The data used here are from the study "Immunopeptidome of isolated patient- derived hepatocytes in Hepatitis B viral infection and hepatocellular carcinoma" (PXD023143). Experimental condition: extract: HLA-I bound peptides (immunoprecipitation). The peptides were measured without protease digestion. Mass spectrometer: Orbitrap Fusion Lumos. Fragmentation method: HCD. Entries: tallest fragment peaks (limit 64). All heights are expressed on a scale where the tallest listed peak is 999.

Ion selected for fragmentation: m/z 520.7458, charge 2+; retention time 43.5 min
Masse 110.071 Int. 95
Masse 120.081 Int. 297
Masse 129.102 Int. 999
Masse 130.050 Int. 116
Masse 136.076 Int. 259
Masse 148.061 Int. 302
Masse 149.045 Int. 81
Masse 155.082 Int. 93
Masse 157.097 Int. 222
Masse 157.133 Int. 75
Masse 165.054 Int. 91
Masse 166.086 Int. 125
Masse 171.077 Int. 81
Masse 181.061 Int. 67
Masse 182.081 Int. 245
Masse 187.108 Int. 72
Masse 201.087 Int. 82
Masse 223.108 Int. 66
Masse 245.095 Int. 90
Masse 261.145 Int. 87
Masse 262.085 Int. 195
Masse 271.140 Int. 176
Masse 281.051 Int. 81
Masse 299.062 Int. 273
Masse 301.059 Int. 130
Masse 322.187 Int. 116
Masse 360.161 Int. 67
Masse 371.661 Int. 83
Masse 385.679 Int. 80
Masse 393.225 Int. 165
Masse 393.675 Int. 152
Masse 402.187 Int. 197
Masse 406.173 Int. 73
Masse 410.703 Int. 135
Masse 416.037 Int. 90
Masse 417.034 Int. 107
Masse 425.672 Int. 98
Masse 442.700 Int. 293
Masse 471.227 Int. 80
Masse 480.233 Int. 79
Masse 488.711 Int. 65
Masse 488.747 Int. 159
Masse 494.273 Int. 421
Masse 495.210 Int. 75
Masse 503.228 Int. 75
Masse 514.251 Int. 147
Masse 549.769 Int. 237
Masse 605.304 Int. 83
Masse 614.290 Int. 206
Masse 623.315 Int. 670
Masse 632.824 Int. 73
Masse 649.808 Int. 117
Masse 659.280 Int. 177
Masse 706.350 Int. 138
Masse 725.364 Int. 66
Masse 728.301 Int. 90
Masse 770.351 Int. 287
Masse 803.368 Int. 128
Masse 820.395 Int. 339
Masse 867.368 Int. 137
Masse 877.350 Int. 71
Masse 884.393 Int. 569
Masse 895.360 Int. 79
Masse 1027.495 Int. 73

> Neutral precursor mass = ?
1039.477 Da = 2 × (m/z − 1.00728).

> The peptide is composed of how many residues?
It has 9 residues.

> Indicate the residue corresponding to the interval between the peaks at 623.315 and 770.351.
The gap is 147.036, which matches methionine (M) with oxidation, residue mass 147.035.

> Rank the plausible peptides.
GVNM(ox)ETARF [near certain]

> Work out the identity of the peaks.
120.081 → F immonium
129.102 → a2
157.097 → b2
166.086 → y1
262.085 → internal NM(ox)
271.140 → b3
322.187 → y2
385.679 → y6^2
393.225 → y3
410.703 → y7-CH4SO^2
442.700 → y7^2
488.747 → precursor-CH4SO^2
494.273 → y4
605.304 → y5-H2O
623.315 → y5
706.350 → y6-CH4SO
770.351 → y6
820.395 → y7-CH4SO
867.368 → y7-NH3
884.393 → y7

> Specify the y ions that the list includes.
y1, y2, y3, y4, y5, y6 and y7.

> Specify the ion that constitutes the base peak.
What appears at m/z 129.102 is a2, namely the first 2 residues (GV), charge 1+, minus CO.